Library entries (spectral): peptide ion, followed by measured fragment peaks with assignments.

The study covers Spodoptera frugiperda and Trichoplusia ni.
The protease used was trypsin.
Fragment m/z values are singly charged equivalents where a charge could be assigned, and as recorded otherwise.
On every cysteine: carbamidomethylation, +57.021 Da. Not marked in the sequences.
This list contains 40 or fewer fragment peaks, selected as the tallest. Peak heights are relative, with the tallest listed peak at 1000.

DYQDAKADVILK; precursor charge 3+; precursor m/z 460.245
1100.630:120 <y10>
1083.610:597 <y10-17>
972.574:228 <y9>
937.497:28
857.554:145
857.544:45 <y8>
824.425:68
823.428:26
786.521:43
711.333:72
658.414:248 <y6>
645.358:223
612.269:23
587.380:28 <y5>
541.817:130 <y10-18^2>
517.314:34
472.349:67 <y4>
444.225:26
443.232:26
399.227:27 <int. ADVI>
393.758:71 <y7^2>
373.281:54 <y3>
286.138:38 <int. ADV>
279.096:28 <b2>
274.187:54
261.086:30 <b2-18>
260.197:263 <y2>
251.103:1000 <a2>
246.127:102
244.092:53 <int. QD>
242.185:24 <y2-18>
233.091:101
206.081:46
191.082:30
188.071:23
175.119:74
147.113:235 <y1>
136.076:256 <imm Y>
130.087:110 <y1-17>
129.102:300 <y1-18>
Assignment confidence: 99%

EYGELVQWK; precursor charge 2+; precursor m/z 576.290
1150.728:102
1037.636:176
924.552:1000
906.540:94
891.532:76
859.469:585 <y7>
811.468:527
802.446:77 <y6>
778.448:158
740.432:312
673.406:382 <y5>
670.305:41
665.363:198
639.386:109
574.249:50 <b5-18>
560.320:337 <y4>
552.278:159
502.321:45
461.252:212 <y3>
461.168:188 <b4-18>
444.225:229 <y3-17>
443.240:142 <y3-18>
399.223:40 <int. GELV>
355.070:61
341.220:59 <int. LVQ>
340.260:54
333.193:332 <y2>
300.156:122 <int. GEL>
275.103:188 <b2-18>
265.119:500 <a2>
247.108:288
228.135:52 <int. VQ>
227.176:328
199.181:448
187.072:313 <int. GE>
159.076:40 <int. GE-28>
147.113:147 <y1>
136.076:185 <imm Y>
130.087:60 <y1-17>
129.103:53 <y1-18>
Assignment confidence: 99%

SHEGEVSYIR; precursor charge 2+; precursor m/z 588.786
1176.566:334 <prec>
1158.559:78
1123.521:39
1089.533:232 <y9>
978.435:82
952.475:1000 <y8>
934.467:101 <y8-18>
914.428:60
850.371:38
823.432:569 <y7>
766.407:45 <y6>
639.280:12 <b6>
637.369:119 <y5>
540.204:26 <b5>
538.301:48 <y4>
527.268:10
451.266:13 <y3>
411.165:13 <b4>
354.141:161 <b3>
336.131:31 <b3-18>
271.178:23 <y2-17>
267.110:36 <int. HE>
225.099:562 <b2>
208.072:99
207.088:23 <b2-18>
199.145:11
197.104:86 <a2>
195.088:32
179.093:14
178.213:19
175.119:73 <y1>
171.150:59
167.093:31
166.061:32
Assignment confidence: 99%